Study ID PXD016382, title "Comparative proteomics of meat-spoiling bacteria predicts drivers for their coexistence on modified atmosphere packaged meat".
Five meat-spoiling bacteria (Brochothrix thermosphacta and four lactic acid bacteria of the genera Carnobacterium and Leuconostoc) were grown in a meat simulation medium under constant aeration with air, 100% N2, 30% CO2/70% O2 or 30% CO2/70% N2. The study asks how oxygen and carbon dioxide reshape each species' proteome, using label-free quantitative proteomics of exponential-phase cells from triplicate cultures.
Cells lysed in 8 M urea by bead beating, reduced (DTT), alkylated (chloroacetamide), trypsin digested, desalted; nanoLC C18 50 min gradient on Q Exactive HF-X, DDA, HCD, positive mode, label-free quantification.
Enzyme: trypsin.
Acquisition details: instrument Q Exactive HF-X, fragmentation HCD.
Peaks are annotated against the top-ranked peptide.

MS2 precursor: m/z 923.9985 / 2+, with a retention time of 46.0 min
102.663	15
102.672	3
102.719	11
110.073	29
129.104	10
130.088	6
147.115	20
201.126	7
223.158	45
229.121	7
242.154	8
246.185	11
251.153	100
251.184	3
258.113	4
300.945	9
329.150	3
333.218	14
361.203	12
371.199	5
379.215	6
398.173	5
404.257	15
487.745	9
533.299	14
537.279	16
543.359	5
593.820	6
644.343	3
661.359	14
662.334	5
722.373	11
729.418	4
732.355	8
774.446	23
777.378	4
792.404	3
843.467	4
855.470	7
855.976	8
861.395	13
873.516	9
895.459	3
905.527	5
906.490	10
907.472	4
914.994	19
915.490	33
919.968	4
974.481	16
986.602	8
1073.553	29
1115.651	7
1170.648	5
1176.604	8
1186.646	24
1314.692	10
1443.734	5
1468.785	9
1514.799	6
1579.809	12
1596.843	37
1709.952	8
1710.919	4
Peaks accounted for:
  147.115 y1
  246.185 y2
  333.218 y3
  404.257 y4
  533.299 y5
  661.359 y6
  774.446 y7
  873.516 y8
  986.602 y9
  1115.651 y10
  1468.785 y14
  1596.843 y15
  855.470 y16 2+
  251.153 b2
  379.215 b3
  732.355 b7
  861.395 b8
  974.481 b9
  487.745 b9 2+
  1073.553 b10
  537.279 b10 2+
  1186.646 b11
  593.820 b11 2+
  1314.692 b12
  1443.734 b13
  722.373 b13 2+
  129.104 y1-H2O
  130.088 y1-NH3
  1579.809 y15-NH3
  361.203 b3-H2O
  792.404 b15-H2O 2+
  223.158 a2
  914.994 precursor-H2O 2+
  915.490 precursor-NH3 2+
  242.154 internal LQ
  258.113 internal QE
  329.150 internal QAE
  371.199 internal LQE
  110.073 immonium H
  855.976 y16 2+ 13C
Best hit: HLQD[-18.0106]GQAELVLQEASVK - strong, 85%
Mods: dehydration on D4 | Molecular formula: C80H131N23O27 | Theoretical neutral mass: 1845.9585 Da | Mass error: +13.0 ppm | Explained intensity: 82% | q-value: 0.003 | Neutral mass: 1845.982 Da